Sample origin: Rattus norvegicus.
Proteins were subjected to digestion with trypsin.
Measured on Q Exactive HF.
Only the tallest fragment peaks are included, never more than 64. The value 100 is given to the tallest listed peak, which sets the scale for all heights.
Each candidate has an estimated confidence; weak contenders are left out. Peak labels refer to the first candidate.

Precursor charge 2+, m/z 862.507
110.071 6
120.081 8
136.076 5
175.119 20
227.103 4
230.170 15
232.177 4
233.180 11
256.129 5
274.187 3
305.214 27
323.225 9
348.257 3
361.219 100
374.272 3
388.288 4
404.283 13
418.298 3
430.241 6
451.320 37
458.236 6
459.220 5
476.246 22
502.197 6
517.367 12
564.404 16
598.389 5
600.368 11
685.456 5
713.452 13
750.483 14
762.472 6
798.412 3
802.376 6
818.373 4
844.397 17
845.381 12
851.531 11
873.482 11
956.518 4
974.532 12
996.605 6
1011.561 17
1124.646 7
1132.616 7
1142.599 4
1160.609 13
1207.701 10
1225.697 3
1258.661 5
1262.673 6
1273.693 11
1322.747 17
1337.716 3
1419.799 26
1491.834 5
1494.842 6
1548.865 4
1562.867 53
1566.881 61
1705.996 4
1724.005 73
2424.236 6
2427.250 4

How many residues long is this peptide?
Number of residues: 9.

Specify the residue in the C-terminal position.
K, that is, lysine.

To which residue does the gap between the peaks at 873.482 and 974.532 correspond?
The two peaks differ by 101.050; this matches threonine (T), residue mass 101.048.

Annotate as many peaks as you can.
| m/z | ion |
|---|---|
| 305.214 | whole tag |
| 374.272 | a1 |
| 451.320 | y1 |
| 564.404 | y2 |
| 600.368 | b3 |
| 685.456 | a4 |
| 713.452 | b4 |
| 750.483 | y3 |
| 851.531 | y4 |
| 873.482 | b5 |
| 956.518 | b6-H2O |
| 974.532 | b6 |
| 1011.561 | y5 |
| 1124.646 | y6 |
| 1132.616 | a7 |
| 1142.599 | b7-H2O |
| 1160.609 | b7 |
| 1225.697 | y7 |
| 1273.693 | b8 |
| 1322.747 | y8 |
| 1724.005 | parent |

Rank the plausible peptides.
[TMTpro]-PPTLC[Carbamidomethyl]TWLK[TMTpro]
Assignment confidence: almost certain
Lower-ranked matches: none

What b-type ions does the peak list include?
b3, b4, b5, b6, b7 and b8.

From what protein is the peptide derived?
Rab3 GTPase-activating protein non-catalytic subunit (Rab3gap2, Q5U1Z0), residues 1327 to 1335 (not unique: other genes encoding it, 1).

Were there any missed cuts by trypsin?
The peptide contains none.

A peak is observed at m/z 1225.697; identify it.
The m/z 1225.697 peak is y7, meaning the last 7 residues (TLCTWLK), charge 1+.